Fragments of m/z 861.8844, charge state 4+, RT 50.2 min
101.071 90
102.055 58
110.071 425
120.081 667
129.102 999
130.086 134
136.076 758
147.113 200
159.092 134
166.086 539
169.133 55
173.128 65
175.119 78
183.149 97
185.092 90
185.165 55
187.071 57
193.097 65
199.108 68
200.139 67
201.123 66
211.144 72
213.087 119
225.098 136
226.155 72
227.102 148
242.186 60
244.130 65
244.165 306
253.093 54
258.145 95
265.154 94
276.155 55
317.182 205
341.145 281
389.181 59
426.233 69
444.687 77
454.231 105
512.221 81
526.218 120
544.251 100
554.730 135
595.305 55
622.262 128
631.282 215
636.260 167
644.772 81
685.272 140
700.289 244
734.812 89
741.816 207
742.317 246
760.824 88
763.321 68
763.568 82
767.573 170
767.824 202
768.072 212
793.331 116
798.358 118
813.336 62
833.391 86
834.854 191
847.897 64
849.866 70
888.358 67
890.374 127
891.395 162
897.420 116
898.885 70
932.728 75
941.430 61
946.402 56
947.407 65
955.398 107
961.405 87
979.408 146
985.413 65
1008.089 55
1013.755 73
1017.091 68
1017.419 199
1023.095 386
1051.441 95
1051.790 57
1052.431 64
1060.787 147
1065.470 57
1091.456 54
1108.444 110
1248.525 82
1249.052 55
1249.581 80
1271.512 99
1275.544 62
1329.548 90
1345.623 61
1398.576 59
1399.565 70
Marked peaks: 166.09 -> y1 +F, 265.15 -> y2 +V, 1051.79 -> y26^3, 544.25 -> b4, 631.28 -> b5 +S, 888.36 -> b7 +PC(+57.02), 444.69 -> b7^2, 1051.44 -> b8 +Y, 526.22 -> b8^2, 1108.44 -> b9 +G, 554.73 -> b9^2, 1271.51 -> b10 +Y, 636.26 -> b10^2, 1399.57 -> b11 +Q, 700.29 -> b11^2, 793.33 -> b12^2 +W, 849.87 -> b13^2 +L, 1329.55 -> b21^2, 961.41 -> b23^3 +HS, 1023.10 -> b25^3 +AN, 1060.79 -> b26^3 +L, 389.18 -> b3-H2O, 101.07 -> immonium Q, 102.06 -> immonium E, 110.07 -> immonium H, 120.08 -> immonium F, 136.08 -> immonium Y, 159.09 -> immonium W
Candidates:
#1 YKDHSPC(+57.02)YGYQWLSEEHQDAYHSANLVF (99%)
Molecular formula: C156H210N40O48S
Precursor mass error: +4.1 ppm
Bonds covered: 15 of 27
From protein: Alpha-2-macroglobulin (A2M, Q7SIH1)
Species: Bos taurus
Measured neutral mass: 3443.508 Da
Termini: one end was not made by the enzyme

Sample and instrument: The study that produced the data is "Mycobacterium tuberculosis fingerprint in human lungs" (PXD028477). The study covers Homo sapiens and Mycobacterium tuberculosis H37Rv. The sample: material: exhaled breath condensate; extract: total protein, trypsin digest. The protease used was trypsin. The mass spectrometer was Q Exactive HF-X.